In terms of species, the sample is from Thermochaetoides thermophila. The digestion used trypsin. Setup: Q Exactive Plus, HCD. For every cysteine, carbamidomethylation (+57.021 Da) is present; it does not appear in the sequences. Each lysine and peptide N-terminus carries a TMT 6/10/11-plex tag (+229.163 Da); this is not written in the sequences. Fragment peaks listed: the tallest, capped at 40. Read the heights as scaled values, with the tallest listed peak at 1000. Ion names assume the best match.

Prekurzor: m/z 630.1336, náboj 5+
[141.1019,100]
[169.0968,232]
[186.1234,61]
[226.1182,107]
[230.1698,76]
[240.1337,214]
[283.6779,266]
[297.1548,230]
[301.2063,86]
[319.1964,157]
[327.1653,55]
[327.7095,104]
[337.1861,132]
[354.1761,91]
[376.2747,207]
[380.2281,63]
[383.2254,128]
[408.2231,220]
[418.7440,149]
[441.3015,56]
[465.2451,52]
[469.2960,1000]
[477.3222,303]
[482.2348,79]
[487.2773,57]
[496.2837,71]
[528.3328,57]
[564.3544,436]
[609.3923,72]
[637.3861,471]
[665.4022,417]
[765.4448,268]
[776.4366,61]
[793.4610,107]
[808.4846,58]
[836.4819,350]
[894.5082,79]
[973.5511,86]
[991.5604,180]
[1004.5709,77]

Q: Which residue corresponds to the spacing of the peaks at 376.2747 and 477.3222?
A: Peak-to-peak difference 101.0475; matches threonine (T), residue mass 101.0477.

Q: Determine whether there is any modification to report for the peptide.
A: Modifications to report: none.

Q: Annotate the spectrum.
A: {"int(PA-CO)": 141.1019, "int(PA)": 169.0968, "int(PQ)": 226.1182, "whole tag": 230.1698, "int(APA)": 240.1337, "int(PAQ)": 297.1548, "b1": 301.2063, "int(PTQ)": 327.1653, "int(PAPA)": 337.1861, "int(PQQ)": 354.1761, "y1": 376.2747, "int(PAPAA)": 408.2231, "a3": 441.3015, "int(PAPAQ)": 465.2451, "b3": 469.2960, "y2": 477.3222, "int(PQQQ)": 482.2348, "y7-H2O++": 487.2773, "y7++": 496.2837, "y3": 564.3544, "a5": 609.3923, "b5": 637.3861, "y4": 665.4022, "b6": 765.4448, "y5-NH3": 776.4366, "y5": 793.4610, "a7": 808.4846, "b7": 836.4819, "y6": 894.5082, "y7-H2O": 973.5511, "y7": 991.5604, "b9": 1004.5709}

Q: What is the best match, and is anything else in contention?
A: APAPAQAPAPAAPQQQSENTPTQTSTK [99%]

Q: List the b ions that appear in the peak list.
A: b1, b3, b5, b6, b7 and b9.

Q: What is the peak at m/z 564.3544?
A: m/z 564.3544 corresponds to y3, i.e. the last 3 residues (STK), charge 1+.

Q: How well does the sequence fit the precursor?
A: Calculated m/z 630.1355 implies an error of -3.0 ppm.